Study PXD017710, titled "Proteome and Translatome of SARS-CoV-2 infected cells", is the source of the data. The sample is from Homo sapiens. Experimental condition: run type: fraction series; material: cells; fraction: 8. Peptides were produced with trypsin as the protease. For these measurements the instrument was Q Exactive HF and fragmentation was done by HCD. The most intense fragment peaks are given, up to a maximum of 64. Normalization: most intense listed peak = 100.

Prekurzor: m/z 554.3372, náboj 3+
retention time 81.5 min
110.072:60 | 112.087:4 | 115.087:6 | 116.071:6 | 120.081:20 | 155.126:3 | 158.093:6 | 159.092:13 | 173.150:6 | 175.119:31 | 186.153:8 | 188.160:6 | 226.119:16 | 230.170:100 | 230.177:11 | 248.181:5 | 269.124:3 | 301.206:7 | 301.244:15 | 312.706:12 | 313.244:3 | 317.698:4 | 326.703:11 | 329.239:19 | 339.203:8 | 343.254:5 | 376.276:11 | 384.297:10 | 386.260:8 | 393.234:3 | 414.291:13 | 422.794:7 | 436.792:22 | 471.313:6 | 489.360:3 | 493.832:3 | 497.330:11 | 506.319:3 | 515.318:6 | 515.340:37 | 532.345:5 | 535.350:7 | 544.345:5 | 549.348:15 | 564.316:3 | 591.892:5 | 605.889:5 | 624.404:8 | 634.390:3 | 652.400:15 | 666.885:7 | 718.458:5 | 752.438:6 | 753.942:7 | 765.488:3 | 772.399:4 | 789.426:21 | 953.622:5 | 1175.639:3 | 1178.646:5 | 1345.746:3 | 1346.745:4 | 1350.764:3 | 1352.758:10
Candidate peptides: {"[TMT6plex]-VWK[TMT6plex]PQLFER": "firm"}
Modifications: a TMT 6/10/11-plex tag on the N-terminus and a TMT 6/10/11-plex tag on K3; Formula: C74[13C]8H127N17[15N]2O17; Calculated mass: 1659.9866 Da; Mass error: +1.9 ppm; Explained intensity: 46%; Cleavages seen: 6 of 8; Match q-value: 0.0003; From protein: Large ribosomal subunit protein bL28m (MRPL28, Q13084); Neutral mass: 1659.990 Da; Order not shown by the fragments: P4-Q5, F7-E8
What each peak is:
| m/z | ion |
|---|---|
| 175.119 | y1 |
| 226.119 | y3++ |
| 564.316 | y4 |
| 789.426 | y6 |
| 666.885 | y8++ |
| 329.239 | b1 |
| 515.318 | b2 |
| 436.792 | b3++ |
| 549.348 | b5++ |
| 605.889 | b6++ |
| 158.093 | y1-NH3 |
| 772.399 | y6-NH3 |
| 301.244 | a1 |
| 339.203 | int. PQL |
| 112.087 | imm R-NH3 |
| 120.081 | imm F |
| 159.092 | imm W |
| 230.170 | cleaved tag |